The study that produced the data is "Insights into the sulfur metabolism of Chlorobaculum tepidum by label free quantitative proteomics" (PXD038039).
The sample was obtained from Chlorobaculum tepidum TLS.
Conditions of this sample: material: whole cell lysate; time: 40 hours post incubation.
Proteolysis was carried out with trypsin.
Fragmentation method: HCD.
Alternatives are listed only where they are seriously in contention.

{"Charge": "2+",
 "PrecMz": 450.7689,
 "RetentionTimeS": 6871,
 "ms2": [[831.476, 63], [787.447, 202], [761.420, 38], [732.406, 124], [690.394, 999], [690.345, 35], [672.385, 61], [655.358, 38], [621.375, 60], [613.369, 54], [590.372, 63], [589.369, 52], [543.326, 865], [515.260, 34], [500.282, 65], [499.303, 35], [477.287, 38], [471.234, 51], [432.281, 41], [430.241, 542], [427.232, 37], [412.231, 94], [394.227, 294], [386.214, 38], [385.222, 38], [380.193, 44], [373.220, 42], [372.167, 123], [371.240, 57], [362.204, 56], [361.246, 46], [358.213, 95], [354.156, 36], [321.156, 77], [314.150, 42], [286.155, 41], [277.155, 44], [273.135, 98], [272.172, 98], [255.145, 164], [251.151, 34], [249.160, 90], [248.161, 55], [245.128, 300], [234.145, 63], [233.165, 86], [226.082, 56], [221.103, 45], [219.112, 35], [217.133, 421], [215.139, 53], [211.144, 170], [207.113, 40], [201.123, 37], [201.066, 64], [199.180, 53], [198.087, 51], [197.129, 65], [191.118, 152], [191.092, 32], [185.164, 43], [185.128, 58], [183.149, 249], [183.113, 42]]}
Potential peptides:
1. LPFIGTPR - confident, 99%
Monoisotopic mass: 899.5229 Da; Precursor mass error: +0.4 ppm; Intensity explained: 64%; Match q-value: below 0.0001; Protein match: Yip1 domain-containing protein (CT0559, Q8KEX3); Protein positions: 50-57; Taxon: Chlorobaculum tepidum; Order not shown by the fragments: P7-R8
Fragment annotation: 183.149: a2+ | 207.113: y4-NH3++ | 211.144: b2+ | 217.133: int. PF-CO | 245.128: int. PF | 255.145: y2-NH3+ | 272.172: y2+ | 358.213: b3+ | 373.220: y3+ | 385.222: y7-H2O++ | 394.227: y7++ | 412.231: y4-H2O+ | 430.241: y4+ | 543.326: y5+ | 672.385: y6-H2O+ | 690.394: y6+ | 787.447: y7+